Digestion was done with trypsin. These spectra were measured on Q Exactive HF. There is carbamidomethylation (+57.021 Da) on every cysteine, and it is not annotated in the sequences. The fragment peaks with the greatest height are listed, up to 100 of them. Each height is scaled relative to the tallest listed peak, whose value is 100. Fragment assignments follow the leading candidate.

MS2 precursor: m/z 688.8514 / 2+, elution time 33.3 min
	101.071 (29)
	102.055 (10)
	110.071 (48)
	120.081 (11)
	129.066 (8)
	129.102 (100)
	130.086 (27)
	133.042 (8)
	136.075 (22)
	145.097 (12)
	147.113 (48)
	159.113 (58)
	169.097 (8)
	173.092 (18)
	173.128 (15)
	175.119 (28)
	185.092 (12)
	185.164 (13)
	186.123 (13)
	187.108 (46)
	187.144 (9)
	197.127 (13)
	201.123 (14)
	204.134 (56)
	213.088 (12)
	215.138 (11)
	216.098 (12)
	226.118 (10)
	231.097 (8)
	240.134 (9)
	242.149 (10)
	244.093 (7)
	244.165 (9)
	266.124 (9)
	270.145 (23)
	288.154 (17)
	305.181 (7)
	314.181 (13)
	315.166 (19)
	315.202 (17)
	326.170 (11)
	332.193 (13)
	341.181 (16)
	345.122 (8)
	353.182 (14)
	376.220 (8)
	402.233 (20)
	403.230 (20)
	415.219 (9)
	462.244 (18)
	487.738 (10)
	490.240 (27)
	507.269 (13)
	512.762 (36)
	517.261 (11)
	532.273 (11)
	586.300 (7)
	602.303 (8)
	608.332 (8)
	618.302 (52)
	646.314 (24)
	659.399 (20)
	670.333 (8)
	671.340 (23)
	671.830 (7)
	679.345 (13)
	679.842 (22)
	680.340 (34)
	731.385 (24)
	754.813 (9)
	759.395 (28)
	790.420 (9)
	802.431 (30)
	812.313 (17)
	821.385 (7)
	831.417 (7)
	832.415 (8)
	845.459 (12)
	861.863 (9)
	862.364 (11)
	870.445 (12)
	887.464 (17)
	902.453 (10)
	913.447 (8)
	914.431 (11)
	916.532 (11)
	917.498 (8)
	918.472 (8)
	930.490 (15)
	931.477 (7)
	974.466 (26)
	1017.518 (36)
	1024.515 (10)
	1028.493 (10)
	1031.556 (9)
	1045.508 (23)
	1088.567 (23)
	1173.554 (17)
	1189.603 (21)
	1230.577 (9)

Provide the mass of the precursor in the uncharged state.
Taking the proton mass 1.00728 off the m/z and then multiplying by 2 gives 1375.688 Da.

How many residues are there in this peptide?
12 residues in total.

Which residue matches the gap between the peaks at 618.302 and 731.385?
Peak-to-peak difference 113.083; matches leucine or isoleucine (L/I), residue mass 113.084.

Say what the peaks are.
imm(Q): 101.071
imm(E): 102.055
imm(H): 110.071
y1-H2O+: 129.102
y1-NH3+: 130.086
y1+: 147.113
y2-H2O+: 186.123
y2-NH3+: 187.108
a2+: 197.127
y2+: 204.134
y3-H2O+: 314.181
y3-NH3+: 315.166
y3+: 332.193
b3+: 353.182
y4+: 403.230
a4+: 462.244
b8++: 487.738
b4+: 490.240
int LQHQ: 507.269
y9++: 512.762
y5+: 532.273
b5+: 618.302
y6+: 646.314
parent-H2O++: 679.842
parent-NH3++: 680.340
b6+: 731.385
y7+: 759.395
y8+: 887.464
b8+: 974.466
y9+: 1024.515
b9+: 1045.508
b10+: 1173.554
b11+: 1230.577

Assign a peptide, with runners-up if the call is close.
[-17.0265]-QLQHQLNEAQGK (99%)

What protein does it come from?
Myosin heavy chain, muscle (A0A7M7PYU5), residues 1310 to 1321 (shared; other genes: 29).

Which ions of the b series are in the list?
b3, b4, b5, b6, b8, b9, b10 and b11.

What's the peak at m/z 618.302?
That peak, m/z 618.302, is b5+: the first 5 residues (QLQHQ), charge 1+.

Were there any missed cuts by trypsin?
No missed cleavages.